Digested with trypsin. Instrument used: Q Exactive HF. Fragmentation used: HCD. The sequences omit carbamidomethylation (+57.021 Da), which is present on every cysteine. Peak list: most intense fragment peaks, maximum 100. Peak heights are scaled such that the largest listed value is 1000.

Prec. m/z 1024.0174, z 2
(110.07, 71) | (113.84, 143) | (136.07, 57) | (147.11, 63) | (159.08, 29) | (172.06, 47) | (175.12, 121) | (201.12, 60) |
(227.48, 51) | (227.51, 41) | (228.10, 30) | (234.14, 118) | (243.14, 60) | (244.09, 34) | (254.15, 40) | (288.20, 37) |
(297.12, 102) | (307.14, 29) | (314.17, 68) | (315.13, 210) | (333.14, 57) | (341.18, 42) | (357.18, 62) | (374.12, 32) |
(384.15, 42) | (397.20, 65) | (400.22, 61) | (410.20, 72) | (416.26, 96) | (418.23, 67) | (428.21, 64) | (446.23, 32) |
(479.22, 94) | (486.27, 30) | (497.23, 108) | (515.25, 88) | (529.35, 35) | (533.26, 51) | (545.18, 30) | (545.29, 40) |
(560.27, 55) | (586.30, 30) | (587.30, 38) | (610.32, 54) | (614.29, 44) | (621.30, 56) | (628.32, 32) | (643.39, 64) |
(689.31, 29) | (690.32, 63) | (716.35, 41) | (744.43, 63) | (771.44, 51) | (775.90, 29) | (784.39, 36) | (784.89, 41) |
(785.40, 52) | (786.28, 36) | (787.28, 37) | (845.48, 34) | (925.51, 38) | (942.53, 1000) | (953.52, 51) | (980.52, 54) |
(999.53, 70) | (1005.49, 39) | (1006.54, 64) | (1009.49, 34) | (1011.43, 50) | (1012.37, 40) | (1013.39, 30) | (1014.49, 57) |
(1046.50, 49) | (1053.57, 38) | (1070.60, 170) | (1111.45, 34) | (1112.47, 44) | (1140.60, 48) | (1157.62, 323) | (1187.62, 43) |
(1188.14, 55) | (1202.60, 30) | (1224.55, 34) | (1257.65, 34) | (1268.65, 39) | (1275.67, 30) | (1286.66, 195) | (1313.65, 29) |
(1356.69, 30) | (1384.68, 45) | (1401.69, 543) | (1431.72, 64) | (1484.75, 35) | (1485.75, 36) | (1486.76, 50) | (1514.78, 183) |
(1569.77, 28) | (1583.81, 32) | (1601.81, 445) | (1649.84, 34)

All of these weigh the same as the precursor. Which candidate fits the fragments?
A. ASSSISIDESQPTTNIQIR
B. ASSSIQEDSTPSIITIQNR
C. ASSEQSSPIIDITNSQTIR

Candidate A.

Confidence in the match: 0.99
Fragment annotation: 159.08 [b2]; 175.12 [y1]; 201.12 [SI internal]; 228.10 [b3-H2O]; 288.20 [y2]; 315.13 [b4-H2O]; 333.14 [b4]; 416.26 [y3]; 418.23 [a5]; 428.21 [b5-H2O]; 446.23 [b5]; 515.25 [b6-H2O]; 529.35 [y4]; 533.26 [b6]; 628.32 [b7-H2O]; 643.39 [y5]; 744.43 [y6]; 845.48 [y7]; 925.51 [y8-NH3]; 942.53 [y8]; 1053.57 [y9-NH3]; 1070.60 [y9]; 1140.60 [y10-NH3]; 1157.62 [y10]; 1268.65 [y11-H2O]; 1286.66 [y11]; 1384.68 [y12-NH3]; 1401.69 [y12]; 1514.78 [y13]; 1583.81 [y14-H2O]; 1601.81 [y14]